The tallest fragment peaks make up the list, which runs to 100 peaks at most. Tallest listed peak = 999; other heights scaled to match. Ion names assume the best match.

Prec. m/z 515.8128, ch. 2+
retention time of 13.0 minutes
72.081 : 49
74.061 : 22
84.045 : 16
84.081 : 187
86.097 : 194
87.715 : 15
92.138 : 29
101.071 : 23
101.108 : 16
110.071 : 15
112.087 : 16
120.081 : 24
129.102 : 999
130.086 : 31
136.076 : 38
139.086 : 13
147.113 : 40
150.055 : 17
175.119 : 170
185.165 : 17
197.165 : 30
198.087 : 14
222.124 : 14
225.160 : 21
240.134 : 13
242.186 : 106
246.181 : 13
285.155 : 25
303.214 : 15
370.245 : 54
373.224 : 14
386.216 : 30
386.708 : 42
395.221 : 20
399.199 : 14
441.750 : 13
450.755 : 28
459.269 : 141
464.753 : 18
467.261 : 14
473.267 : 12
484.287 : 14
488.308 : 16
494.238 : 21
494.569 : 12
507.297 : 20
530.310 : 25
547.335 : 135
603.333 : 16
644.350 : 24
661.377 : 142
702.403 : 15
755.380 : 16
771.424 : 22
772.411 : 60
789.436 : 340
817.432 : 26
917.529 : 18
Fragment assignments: 175.12 y(1) +R; 303.21 y(2) +K; 547.34 y(4) +PF; 661.38 y(5) +N; 789.44 y(6) +Q; 395.22 y(6)^2; 917.53 y(7) +K; 459.27 y(7)^2; 242.19 b(2) +LK; 370.25 b(3) +Q; 484.29 b(4) +N; 530.31 y(4)-17; 644.35 y(5)-17; 772.41 y(6)-17; 386.71 y(6)-17^2; 450.76 y(7)-17^2; 225.16 b(2)-17; 467.26 b(4)-17; 507.30 precursor-17^2; 373.22 internal PFK; 84.05 immonium Q-17; 84.08 immonium K-17; 86.10 immonium L/I; 101.07 immonium Q; 101.11 immonium K; 112.09 immonium R-17; 120.08 immonium F
Shortlist: {"LKQNPFKR": 0.99}
Modifications: none
Chemical formula: C47H79N15O11
From protein: L-fucose isomerase (COPRO5265_0283, B5Y7A3)
Protein's organism: Coprothermobacter proteolyticus
Order not fixed by the main ion series: P5-F6
Another precursor seems to contribute: SKDVDEIVK/2 at m/z 516.78, with 147.11 y(1); 246.18 y(2); 488.31 y(4); 603.33 y(5); 702.40 y(6); 817.43 y(7)

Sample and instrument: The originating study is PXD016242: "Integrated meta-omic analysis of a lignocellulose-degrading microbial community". The digesting enzyme was trypsin. Measured on Q Exactive (HCD).